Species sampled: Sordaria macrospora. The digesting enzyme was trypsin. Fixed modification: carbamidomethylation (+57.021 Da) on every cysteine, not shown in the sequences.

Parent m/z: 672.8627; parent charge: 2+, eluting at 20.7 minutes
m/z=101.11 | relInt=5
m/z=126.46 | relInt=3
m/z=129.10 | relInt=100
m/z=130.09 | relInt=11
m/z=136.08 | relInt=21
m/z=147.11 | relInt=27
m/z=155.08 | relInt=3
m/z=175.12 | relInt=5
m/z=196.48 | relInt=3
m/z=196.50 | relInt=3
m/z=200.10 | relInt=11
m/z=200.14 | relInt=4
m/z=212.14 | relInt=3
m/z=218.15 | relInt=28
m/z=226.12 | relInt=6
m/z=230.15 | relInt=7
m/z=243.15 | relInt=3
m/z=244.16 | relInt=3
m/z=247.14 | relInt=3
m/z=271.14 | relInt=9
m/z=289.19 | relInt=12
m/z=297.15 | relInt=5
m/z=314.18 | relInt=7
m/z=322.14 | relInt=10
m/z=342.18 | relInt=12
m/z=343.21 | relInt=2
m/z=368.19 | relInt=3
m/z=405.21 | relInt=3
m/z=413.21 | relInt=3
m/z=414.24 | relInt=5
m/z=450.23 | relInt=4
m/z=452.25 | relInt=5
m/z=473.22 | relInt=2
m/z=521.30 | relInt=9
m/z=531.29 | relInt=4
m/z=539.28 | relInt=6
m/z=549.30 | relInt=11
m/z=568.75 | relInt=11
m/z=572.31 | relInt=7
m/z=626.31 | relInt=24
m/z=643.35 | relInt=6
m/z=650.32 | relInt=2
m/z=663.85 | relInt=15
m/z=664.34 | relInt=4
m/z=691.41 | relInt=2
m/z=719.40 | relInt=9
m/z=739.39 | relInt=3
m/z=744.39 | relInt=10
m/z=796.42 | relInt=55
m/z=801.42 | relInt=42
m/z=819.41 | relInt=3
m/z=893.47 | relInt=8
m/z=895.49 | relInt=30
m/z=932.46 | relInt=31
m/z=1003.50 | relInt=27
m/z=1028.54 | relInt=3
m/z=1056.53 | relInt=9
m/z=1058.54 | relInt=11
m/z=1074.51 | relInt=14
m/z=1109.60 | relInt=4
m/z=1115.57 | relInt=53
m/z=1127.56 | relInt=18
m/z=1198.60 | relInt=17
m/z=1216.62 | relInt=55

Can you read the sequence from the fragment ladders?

Precursor m/z 672.8627, charge 2+, neutral mass 1343.711 Da.

Here is the y series, read from the C-terminus and starting from water plus a proton (19.018):
y1 147.11: +128.09 = K
y2 218.15: +71.04 = A
y3 289.19: +71.04 = A
y4 452.25: +163.06 = Y
y5 539.28: +87.03 = S
y6 626.31: +87.03 = S
y7 739.39: +113.08 = L/I
y8 796.42: +57.03 = G
y9 895.49: +99.07 = V
y10 1058.54: +163.05 = Y
y11 1115.57: +57.03 = G
y12 1216.62: +101.05 = T
Mass difference, last y ion to MH+: 128.10 = K

The b ions, taken from the N-terminus, build up from a proton (1.007):
b2 230.15: +229.14 = tentatively K + T, order unknown
b4 450.23: +220.08 = tentatively G + Y, order unknown
b5 549.30: +99.07 = V
b7 719.40: +170.10 = tentatively A + V, or G + L/I, order unknown
b9 893.47: +174.07 = a mass that would fit S + S
b10 1056.53: +163.06 = Y
b11 1127.56: +71.03 = A
b12 1198.60: +71.04 = A
From the last b ion to the whole peptide (MH+, less water): 128.11 = K

KTGYVGISSYAAK matches; calculated mass 1343.709 Da. These steps cannot tell L from I.

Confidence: near certain
Ions assigned: 129.10 (y1-18), 1216.62 (y12), 796.42 (y8), 1115.57 (y11), 895.49 (y9), 218.15 (y2), 147.11 (y1), 626.31 (y6), 136.08 (Imm-Y), 1127.56 (b11), 1198.60 (b12), 663.85 (parent-18(2+)), 289.19 (y3), 130.09 (y1-17), 1058.54 (y10), 549.30 (b5), 322.14 (internal-TGY), 521.30 (a5), 1056.53 (b10), 719.40 (b7), 893.47 (b9), 230.15 (b2), 539.28 (y5), 101.11 (a1), 452.25 (y4), 531.29 (b5-18), 200.14 (y2-18), 450.23 (b4), 664.34 (parent-17(2+)), 1028.54 (a10), 739.39 (y7), 212.14 (b2-18), 691.41 (a7)
Further peaks fit a co-eluting peptide: GAAAAAMGTAASAPAR, charge 2, m/z 672.84; its peaks: 175.12 (y1), 200.10 (b3), 271.14 (b4), 342.18 (b5), 343.21 (y3), 413.21 (b6), 414.24 (y4), 572.31 (y6), 643.35 (y7), 801.42 (y9), 932.46 (y10), 1003.50 (y11)